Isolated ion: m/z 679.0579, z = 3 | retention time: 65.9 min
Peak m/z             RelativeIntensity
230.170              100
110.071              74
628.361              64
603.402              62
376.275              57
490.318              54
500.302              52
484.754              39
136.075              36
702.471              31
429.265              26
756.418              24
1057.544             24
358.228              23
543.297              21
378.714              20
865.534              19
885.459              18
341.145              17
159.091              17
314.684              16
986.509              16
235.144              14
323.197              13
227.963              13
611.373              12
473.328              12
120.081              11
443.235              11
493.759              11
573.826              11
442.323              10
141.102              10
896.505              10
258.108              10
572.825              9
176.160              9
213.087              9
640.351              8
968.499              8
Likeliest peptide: [TMT6plex]-QAAQQETAIYVLNK[TMT6plex]
P(correct): 0.99
Modified residues: a TMT 6/10/11-plex tag on the N-terminus and a TMT 6/10/11-plex tag on K14
Precursor error: +0.2 ppm
Matched intensity: 62%
Bond coverage: 13 of 13
Residues whose order the peaks leave open: none
Fragment ions: 230.170 is cleaved tag, 628.361 is b4, 603.402 is y3, 376.275 is y1, 490.318 is y2, 500.302 is b3, 136.075 is imm Y, 702.471 is y4, 429.265 is b2, 756.418 is b5, 1057.544 is b8, 358.228 is b1, 865.534 is y5, 885.459 is b6, 986.509 is b7, 258.108 is int. QE, 968.499 is b7-H2O

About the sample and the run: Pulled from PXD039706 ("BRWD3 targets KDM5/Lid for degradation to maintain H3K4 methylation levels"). Origin (species): Drosophila melanogaster. Digest: trypsin. The instrument was Orbitrap Fusion, and the fragmentation method was HCD.